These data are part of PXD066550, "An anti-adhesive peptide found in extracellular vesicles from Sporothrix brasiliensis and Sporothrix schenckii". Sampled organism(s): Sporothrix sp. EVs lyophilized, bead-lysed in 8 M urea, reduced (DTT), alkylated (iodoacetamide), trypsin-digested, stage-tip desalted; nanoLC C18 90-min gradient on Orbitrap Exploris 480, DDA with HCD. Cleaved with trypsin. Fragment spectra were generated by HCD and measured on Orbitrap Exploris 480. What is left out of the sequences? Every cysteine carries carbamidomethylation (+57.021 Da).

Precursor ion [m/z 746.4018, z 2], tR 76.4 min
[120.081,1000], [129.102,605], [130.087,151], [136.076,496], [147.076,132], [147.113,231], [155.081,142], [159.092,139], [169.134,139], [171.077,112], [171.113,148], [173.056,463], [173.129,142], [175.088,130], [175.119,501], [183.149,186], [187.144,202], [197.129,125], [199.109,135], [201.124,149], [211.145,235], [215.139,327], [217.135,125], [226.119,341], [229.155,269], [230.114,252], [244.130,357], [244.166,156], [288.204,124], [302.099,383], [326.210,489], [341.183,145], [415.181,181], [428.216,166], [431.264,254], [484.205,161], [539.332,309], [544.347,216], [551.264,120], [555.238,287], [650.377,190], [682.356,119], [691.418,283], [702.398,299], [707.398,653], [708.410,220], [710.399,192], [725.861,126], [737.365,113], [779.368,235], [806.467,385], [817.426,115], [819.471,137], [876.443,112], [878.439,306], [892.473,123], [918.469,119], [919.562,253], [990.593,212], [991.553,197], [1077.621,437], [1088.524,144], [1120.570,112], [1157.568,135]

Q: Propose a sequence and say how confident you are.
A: (carb)-EEISALVGPIHQR (confidence 90%)

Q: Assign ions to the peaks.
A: y6 (707.40), y1 (175.12), b1 (173.06), y10 (1077.62), y7 (806.47), b2 (302.10), b5-H2O (555.24), y8 (919.56), y9 (990.59), y5 (650.38), b3 (415.18), b4-H2O (484.21)

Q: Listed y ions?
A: y1, y5, y6, y7, y8, y9 and y10.

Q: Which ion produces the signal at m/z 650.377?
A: m/z 650.377 = y5; the last 5 residues (PIHQR), charge 1+.

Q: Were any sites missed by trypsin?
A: It has none.